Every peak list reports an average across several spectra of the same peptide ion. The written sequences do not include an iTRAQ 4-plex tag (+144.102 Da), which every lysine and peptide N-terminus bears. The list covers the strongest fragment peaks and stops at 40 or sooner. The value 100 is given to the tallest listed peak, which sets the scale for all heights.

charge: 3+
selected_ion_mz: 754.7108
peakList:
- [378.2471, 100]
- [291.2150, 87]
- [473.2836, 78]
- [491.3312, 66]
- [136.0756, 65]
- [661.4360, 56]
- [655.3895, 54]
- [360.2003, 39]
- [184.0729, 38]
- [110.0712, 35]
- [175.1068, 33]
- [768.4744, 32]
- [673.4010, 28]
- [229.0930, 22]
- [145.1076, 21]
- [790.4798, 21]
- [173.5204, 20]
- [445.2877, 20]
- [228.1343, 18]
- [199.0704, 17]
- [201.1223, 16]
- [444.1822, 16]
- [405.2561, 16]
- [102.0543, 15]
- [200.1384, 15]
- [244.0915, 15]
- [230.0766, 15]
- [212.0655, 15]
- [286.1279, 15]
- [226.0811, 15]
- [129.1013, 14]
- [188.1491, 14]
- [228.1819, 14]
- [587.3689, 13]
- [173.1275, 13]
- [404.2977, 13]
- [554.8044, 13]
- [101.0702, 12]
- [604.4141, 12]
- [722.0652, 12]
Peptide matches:
* SQLLS[Phospho]IQDM[Oxidation]SEEGLLSK, 0.60
* SQLLSIQDM[Oxidation]S[Phospho]EEGLLSK, 0.35
The site of the modification is ambiguous.
Fragment ions for the leading candidate:
ion	m/z
imm(Q)	101.0702
imm(E)	102.0543
intact tag	145.1076
LS-CO internal	173.1275
LS internal	201.1223
QD internal	244.0915
y1+	291.2150
b2+	360.2003
y2+	378.2471
a3+	445.2877
b3+	473.2836
y3+	491.3312
y4+	604.4141
b5-H3PO4+	655.3895
y5+	661.4360
b6-H3PO4+	768.4744
y6+	790.4798

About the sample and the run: The material is from Plasmodium falciparum. Acquired with HCD fragmentation.